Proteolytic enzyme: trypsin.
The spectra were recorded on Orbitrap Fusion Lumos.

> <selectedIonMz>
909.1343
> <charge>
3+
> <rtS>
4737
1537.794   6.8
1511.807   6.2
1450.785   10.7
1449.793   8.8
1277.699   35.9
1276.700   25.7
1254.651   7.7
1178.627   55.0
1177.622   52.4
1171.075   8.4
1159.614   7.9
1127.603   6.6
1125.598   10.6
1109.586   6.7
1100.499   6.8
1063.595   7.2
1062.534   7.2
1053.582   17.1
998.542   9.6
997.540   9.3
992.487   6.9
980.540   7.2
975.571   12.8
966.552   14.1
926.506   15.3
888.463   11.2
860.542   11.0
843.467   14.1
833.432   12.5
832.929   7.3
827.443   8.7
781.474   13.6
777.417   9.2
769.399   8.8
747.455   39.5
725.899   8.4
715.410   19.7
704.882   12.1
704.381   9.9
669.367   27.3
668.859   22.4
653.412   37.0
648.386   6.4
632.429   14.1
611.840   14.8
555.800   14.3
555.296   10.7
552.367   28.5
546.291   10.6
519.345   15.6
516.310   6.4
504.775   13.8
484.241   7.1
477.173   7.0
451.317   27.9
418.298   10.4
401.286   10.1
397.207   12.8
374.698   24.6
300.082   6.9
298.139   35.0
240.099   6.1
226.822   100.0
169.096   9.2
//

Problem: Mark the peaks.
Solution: b(4)^2 = 374.698, y(3) = 401.286, b(6)^2 = 504.775, y(4) = 516.310, b(7)-H2O^2 = 546.291, b(7)^2 = 555.296, b(7)^2 13C = 555.800, b(8)^2 = 611.840, b(9)^2 = 668.859, b(9)^2 13C = 669.367, b(10)^2 = 704.381, b(10)^2 13C = 704.882, y(7) = 715.410, b(12)^2 = 832.929, b(12)^2 13C = 833.432, y(8) = 843.467, y(9)-CH4SO = 926.506, y(10)-CH4SO = 997.540, y(10)-CH4SO 13C = 998.542, b(7) = 1109.586, y(11)-CH4SO = 1125.598

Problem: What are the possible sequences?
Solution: [+304.2071]-RGDDFITLNAEQAM[+15.9949]QGAADILR - high
Probably co-isolated: [+304.2071]-LTIDLDSDVPAEVSGQQTTK[+304.2071], charge 3, m/z 909.16; its peaks: y(1) = 451.317, b(2) = 519.345, y(2) = 552.367, b(3) = 632.429, y(3) = 653.412, b(4) = 747.455, y(4) = 781.474, b(5) = 860.542, y(6) = 966.552, b(6) = 975.571, y(7) = 1053.582, b(8) = 1177.622, b(9) = 1276.700